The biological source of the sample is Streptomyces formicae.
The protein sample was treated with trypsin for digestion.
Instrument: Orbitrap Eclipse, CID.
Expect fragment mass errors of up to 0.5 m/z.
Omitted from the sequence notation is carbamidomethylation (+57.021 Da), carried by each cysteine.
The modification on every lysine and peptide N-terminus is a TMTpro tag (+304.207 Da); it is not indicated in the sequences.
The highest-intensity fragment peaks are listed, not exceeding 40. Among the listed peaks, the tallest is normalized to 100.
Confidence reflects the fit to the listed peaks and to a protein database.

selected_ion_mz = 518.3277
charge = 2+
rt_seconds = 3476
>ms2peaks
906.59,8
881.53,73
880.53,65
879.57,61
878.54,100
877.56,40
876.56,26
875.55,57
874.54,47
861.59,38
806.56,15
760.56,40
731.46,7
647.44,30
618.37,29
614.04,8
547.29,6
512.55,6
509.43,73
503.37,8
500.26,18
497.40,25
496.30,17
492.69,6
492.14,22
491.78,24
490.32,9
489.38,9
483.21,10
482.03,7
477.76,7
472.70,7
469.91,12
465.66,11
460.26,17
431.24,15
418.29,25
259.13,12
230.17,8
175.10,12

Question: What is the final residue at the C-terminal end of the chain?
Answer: Arginine, R.

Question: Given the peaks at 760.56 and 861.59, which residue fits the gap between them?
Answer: The gap is 101.03, which matches threonine (T), residue mass 101.05.

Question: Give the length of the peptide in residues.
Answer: Its length is 7 residues.

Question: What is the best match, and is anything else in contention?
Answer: LASAITR
Match probability: 95%
Close rivals: -

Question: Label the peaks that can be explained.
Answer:
mz,ion
509.43,parent-H2O^2+
760.56,b5
861.59,b6
647.44,b4
618.37,y6
418.29,b1
460.26,y4
175.10,y1
259.13,y2-NH3
489.38,b2
547.29,y5

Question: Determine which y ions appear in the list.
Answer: y1, y4, y5 and y6.

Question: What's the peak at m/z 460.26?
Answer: m/z 460.26 is due to y4, that is, the last 4 residues (AITR), charge 1+.

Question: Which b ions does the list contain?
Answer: b1, b2, b4, b5 and b6.

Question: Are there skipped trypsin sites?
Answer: None were missed.